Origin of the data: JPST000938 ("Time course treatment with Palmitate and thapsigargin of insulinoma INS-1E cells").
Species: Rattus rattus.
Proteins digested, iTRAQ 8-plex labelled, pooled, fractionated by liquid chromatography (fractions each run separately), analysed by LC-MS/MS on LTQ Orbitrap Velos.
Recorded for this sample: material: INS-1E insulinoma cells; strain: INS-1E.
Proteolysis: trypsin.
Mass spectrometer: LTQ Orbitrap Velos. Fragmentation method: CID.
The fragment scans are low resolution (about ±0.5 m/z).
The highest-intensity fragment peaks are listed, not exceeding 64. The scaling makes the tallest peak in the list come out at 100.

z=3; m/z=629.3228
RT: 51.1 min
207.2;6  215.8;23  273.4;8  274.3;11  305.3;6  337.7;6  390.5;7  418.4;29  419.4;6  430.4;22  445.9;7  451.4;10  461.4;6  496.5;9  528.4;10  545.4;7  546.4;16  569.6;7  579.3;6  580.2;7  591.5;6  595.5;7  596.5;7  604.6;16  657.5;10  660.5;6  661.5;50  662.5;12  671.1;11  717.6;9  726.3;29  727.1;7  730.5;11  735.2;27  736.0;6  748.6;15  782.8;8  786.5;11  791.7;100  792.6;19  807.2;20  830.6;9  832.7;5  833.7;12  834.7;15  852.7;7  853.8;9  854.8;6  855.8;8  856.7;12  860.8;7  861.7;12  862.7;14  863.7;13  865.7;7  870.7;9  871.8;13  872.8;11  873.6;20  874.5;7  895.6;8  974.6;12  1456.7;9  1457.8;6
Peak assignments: b3 at 661.5 | b1 at 418.4 | y12^2 at 735.2 | y3^2 at 215.8 | y3 at 430.4 | b11^2 at 807.2 | y7-NH3 at 873.6 | y10-H2O^2 at 604.6 | b2 at 546.4 | b4 at 748.6 | b12^2 at 856.7 | b3 iso1 at 662.5 | y8-NH3 at 974.6 | y6-NH3 at 786.5 | b4-H2O at 730.5 | y11^2 at 671.1 | y2 at 274.3 | y5-NH3 at 657.5 | y4-NH3 or b2-H2O at 528.4 | b10 at 1456.7 | y8^2 at 496.5 | b5 at 895.6 | y4^2 at 273.4 | y7^2 at 445.9 | a1 at 390.5 | y4 at 545.4 | y7-NH3 iso1 at 874.5 | b1 iso1 at 419.4 | y5^2 at 337.7 | b10 iso1 at 1457.8
Ranking: {"(+304.21)-IQDSFTSEEDRVR": "99%"}
Molecular formula: C72[13C]7H128N23[15N]O29 | Precursor mass error: -1.0 ppm | Intensity explained: 51% | Bond coverage: 11 of 12 | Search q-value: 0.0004 | Measured neutral mass: 1884.947 Da | Order not fixed by the main ion series: S7-E8